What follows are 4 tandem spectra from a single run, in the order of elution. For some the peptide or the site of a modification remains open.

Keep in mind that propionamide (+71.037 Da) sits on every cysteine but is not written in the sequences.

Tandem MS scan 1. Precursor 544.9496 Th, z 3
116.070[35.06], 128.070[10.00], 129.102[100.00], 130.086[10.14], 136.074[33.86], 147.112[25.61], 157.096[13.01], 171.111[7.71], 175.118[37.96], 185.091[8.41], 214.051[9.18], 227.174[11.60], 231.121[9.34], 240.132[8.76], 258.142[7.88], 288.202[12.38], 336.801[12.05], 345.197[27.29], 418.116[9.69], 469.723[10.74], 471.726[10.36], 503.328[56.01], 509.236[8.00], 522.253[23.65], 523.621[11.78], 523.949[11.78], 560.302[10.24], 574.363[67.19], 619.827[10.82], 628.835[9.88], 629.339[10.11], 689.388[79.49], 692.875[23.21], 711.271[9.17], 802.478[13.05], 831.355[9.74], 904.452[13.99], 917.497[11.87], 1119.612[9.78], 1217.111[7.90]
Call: TM(+15.99)KHTTDLDASKIR, secure, 99%
Formula: C67H117N21O24S
Monoisotopic mass: 1631.8301 Da
Error: -1.9 ppm
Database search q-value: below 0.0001
Precursor neutral mass: 1631.827 Da
Matched peaks: 175.118 (y1), 185.091 (b2-CH4SO), 288.202 (y2), 345.197 (y6(2+)), 503.328 (y4), 560.302 (y10(2+)), 574.363 (y5), 619.827 (y11-H2O(2+)), 628.835 (y11(2+)), 629.339 (y11(2+) isotope), 689.388 (y6), 692.875 (y12(2+)), 802.478 (y7), 831.355 (b7), 917.497 (y8), 1119.612 (y10)

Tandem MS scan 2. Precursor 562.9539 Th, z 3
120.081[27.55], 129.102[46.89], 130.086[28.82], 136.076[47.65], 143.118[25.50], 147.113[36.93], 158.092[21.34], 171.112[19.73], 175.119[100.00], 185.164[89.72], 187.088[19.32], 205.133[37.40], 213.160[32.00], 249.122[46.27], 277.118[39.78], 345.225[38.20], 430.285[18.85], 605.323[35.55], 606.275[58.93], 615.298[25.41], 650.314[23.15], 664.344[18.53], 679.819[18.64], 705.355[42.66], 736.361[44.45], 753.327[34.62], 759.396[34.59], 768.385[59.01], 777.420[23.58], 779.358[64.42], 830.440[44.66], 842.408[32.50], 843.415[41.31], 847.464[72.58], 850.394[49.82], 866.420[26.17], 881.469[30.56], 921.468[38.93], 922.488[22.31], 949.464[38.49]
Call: QVVDCQLADVNNIGK, uncertain, 60%
Precursor neutral mass: 1685.840 Da
Matched peaks: 129.102 (y1-H2O), 130.086 (y1-NH3), 147.113 (y1), 759.396 (y7), 830.440 (y8)

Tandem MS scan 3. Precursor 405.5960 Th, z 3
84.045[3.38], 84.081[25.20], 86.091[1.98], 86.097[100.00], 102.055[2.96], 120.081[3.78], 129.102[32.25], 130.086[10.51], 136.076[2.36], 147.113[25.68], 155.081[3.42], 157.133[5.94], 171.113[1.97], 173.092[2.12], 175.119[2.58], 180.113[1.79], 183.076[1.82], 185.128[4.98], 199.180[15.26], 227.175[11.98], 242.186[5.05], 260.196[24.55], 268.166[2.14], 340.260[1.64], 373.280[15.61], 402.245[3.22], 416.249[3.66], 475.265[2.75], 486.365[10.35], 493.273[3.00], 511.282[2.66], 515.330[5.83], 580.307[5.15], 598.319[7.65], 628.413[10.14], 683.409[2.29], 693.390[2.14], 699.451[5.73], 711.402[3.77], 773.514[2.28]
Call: EAIKSSLIILK, secure, 99%
Formula: C56H103N13O16
Monoisotopic mass: 1213.7646 Da
Error: +1.3 ppm
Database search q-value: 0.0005
Precursor neutral mass: 1213.766 Da
Matched peaks: 84.045 (imm E-H2O), 84.081 (imm K-NH3), 86.097 (imm L/I), 102.055 (a1), 129.102 (y1-H2O), 130.086 (y1-NH3), 147.113 (y1), 157.133 (int(AI-CO)), 173.092 (a2), 183.076 (b2-H2O), 185.128 (int(AI)), 199.180 (int(LI-CO)), 227.175 (int(LI)), 242.186 (y2-H2O), 260.196 (y2), 340.260 (int(LII)), 373.280 (y3), 416.249 (int(IKSS)), 486.365 (y4), 511.282 (b5-H2O), 598.319 (b6-H2O), 711.402 (b7-H2O), 773.514 (y7)

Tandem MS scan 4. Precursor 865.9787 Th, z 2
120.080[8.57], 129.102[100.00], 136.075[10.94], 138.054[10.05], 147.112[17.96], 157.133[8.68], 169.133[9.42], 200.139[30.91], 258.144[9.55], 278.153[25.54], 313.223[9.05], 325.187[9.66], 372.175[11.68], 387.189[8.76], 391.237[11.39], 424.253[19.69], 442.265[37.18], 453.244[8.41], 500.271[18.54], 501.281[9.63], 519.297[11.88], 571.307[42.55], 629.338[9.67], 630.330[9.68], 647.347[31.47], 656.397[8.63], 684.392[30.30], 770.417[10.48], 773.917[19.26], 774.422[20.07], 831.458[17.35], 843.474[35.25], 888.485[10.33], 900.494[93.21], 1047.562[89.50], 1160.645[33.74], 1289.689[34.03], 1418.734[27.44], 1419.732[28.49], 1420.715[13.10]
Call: IAKEEIFGPVQQIMK, secure, 99%
Formula: C79H131N19O22S
Monoisotopic mass: 1729.9437 Da
Error: -0.5 ppm
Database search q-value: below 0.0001
Precursor neutral mass: 1729.943 Da
Matched peaks: 120.080 (imm F), 129.102 (y1-H2O), 147.112 (y1), 157.133 (a2), 200.139 (int(AK)), 258.144 (int(KE)), 278.153 (y2), 313.223 (b3), 325.187 (int(PVQ)), 372.175 (int(EEI)), 387.189 (int(KEE)), 391.237 (y3), 424.253 (b4-H2O), 442.265 (b4), 453.244 (int(PVQQ)), 500.271 (int(KEEI)), 501.281 (y4-H2O), 519.297 (y4), 571.307 (b5), 630.330 (y5-NH3), 647.347 (y5), 656.397 (a6), 684.392 (b6), 773.917 (y13(2+)), 774.422 (y13(2+) isotope), 831.458 (b7), 843.474 (y7), 888.485 (b8), 900.494 (y8), 1047.562 (y9), 1160.645 (y10), 1289.689 (y11), 1418.734 (y12), 1419.732 (y12 isotope)

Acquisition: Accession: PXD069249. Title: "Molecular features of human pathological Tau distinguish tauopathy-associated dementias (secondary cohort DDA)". Origin (species): Homo sapiens. Conditions of this sample: material: brain tissue, Brodmann area 39; extract: sarkosyl-insoluble fraction; clinical group: corticobasal degeneration. Proteins were digested with trypsin. MS/MS on Q Exactive HF, fragmentation by HCD.